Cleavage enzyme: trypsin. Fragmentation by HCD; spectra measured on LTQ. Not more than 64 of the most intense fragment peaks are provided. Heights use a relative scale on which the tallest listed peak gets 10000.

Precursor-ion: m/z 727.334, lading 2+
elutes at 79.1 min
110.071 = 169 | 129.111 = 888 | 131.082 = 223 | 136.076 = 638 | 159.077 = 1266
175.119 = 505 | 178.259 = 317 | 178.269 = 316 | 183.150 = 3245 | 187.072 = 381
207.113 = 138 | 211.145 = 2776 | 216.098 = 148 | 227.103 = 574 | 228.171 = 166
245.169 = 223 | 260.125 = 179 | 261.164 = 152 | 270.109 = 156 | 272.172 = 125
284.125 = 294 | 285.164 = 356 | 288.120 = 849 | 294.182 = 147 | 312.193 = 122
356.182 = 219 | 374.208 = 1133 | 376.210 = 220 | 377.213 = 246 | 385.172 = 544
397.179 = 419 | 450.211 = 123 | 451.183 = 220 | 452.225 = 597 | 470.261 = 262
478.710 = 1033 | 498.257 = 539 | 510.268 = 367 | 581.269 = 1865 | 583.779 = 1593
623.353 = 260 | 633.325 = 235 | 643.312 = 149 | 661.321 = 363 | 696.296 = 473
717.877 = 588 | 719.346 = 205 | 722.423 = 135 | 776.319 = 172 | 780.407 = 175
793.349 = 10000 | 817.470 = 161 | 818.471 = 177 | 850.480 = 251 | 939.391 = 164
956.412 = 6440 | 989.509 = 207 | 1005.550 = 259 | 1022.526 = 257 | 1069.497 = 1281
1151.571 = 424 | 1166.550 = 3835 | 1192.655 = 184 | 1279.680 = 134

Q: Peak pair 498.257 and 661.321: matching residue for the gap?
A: The interval measures 163.064 and matches tyrosine (Y), residue mass 163.063.

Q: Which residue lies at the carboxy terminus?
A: Arginine (R).

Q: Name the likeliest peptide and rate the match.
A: TGEPIYPDEGGYR - firm

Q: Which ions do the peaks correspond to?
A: 175.119 -> y1+; 452.225 -> y4+; 581.269 -> y5+; 696.296 -> y6+; 793.349 -> y7+; 397.179 -> y7++; 956.412 -> y8+; 478.710 -> y8++; 1069.497 -> y9+; 1166.550 -> y10+; 583.779 -> y10++; 159.077 -> b2+; 288.120 -> b3+; 385.172 -> b4+; 498.257 -> b5+; 661.321 -> b6+; 776.319 -> y7-NH3+; 939.391 -> y8-NH3+; 270.109 -> b3-H2O+; 643.312 -> b6-H2O+; 131.082 -> a2+; 260.125 -> a3+; 470.261 -> a5+; 633.325 -> a6+; 183.150 -> PI-CO internal; 187.072 -> GE internal; 211.145 -> PI internal; 227.103 -> EP internal; 284.125 -> GEP internal; 374.208 -> PIY internal; 136.076 -> immonium Y

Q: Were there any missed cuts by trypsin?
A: Zero.

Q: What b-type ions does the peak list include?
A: b2, b3, b4, b5 and b6.